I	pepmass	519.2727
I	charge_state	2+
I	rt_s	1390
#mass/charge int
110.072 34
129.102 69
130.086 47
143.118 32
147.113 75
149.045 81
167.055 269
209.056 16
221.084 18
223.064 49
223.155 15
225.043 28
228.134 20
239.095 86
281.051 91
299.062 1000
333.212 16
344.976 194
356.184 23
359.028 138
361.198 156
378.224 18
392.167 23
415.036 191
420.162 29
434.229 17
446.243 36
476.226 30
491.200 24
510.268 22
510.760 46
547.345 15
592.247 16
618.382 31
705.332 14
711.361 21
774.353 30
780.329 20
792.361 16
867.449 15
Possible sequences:
* (-17.03)-QNGHATLSVK (90%)
Modified residues: cyclisation to pyroglutamate on the N-terminus
Error: +0.7 ppm
Share of listed intensity explained: 18%
Bond coverage: 7 of 9
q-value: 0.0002
From protein: Oxysterol-binding protein (A0A0F7SVL9)
Position in protein: 179-188
Organism: Phaffia rhodozyma
Peak identities: 110.072 -> immonium H; 129.102 -> y1-H2O; 130.086 -> y1-NH3; 147.113 -> y1; 209.056 -> b2-NH3; 333.212 -> y3; 378.224 -> y7^2+; 392.167 -> a4; 420.162 -> b4; 491.200 -> b5; 510.268 -> precursor-H2O^2+; 510.760 -> precursor-NH3^2+; 547.345 -> y5; 592.247 -> b6; 618.382 -> y6; 705.332 -> b7; 774.353 -> b8-H2O; 792.361 -> b8

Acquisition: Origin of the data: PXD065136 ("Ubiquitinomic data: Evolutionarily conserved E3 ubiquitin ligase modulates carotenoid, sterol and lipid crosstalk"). The material is from Phaffia rhodozyma. For digestion, trypsin was used. Fragment spectra were generated by HCD and measured on Q Exactive HF-X.